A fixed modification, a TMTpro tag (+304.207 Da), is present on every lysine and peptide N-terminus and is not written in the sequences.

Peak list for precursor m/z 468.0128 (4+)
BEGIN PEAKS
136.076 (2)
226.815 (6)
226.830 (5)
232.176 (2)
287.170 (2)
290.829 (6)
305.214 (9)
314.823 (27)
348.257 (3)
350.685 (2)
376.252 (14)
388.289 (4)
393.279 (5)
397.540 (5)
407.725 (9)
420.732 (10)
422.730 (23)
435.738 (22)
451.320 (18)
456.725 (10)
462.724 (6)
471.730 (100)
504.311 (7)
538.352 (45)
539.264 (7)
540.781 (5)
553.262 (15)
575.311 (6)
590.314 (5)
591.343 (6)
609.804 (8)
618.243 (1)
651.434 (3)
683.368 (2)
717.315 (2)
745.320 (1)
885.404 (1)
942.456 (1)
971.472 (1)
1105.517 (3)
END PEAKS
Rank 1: AQSVVDYLISK with a calcium ion in place of two protons (+37.947 Da); the site is not settled - 90%
Assigned peaks: 451.320 = y1 | 538.352 = y2 | 651.434 = y3 | 540.781 = y6^2+ | 590.314 = y7^2+ | 683.368 = y9^2+ | 376.252 = b1 | 504.311 = b2 | 591.343 = b3 | 942.456 = b6 | 1105.517 = b7 | 348.257 = a1 | 136.076 = imm. Y | 305.214 = whole tag

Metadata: Digestion protease: trypsin. MS used: Orbitrap Fusion Lumos.